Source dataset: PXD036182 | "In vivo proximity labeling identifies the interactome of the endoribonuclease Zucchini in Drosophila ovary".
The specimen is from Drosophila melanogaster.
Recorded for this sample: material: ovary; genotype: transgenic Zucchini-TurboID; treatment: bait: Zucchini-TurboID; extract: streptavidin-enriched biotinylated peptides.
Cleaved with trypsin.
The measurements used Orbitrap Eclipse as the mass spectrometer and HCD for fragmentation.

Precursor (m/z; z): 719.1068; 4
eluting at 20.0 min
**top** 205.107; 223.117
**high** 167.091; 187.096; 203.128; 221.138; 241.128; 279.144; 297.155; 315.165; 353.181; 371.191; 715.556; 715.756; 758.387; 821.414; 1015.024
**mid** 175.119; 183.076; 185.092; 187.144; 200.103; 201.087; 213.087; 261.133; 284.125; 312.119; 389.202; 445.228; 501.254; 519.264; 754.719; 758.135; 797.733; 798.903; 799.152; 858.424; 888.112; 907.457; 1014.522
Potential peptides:
#1 DPAQAEAYTIYC[Carbamidomethyl]QNRLEYEKRVR	fairly high
Formula: C124H193N37O40S | Monoisotopic mass: 2872.3926 Da | Error: +1.9 ppm | Share of listed intensity explained: 20% | Backbone bonds with an ion: 8 of 22 | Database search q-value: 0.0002 | Protein: Dorsal interacting protein 4 (lwr, Q7KNM2) | Residues: 127-149 | Organism: Drosophila melanogaster | Measured neutral mass: 2872.398 Da | Order not fixed by the main ion series: D1-P2, A7-Y8, T9-I10, Y11-V22
Fragment ions: 175.119 = y1; 185.092 = a2; 213.087 = b2; 284.125 = b3; 754.719 = y17^3+; 797.733 = y18^3+; 821.414 = y19^3+; 907.457 = y13^2+; 1014.522 = y15^2+; 1015.024 = y15^2+ iso1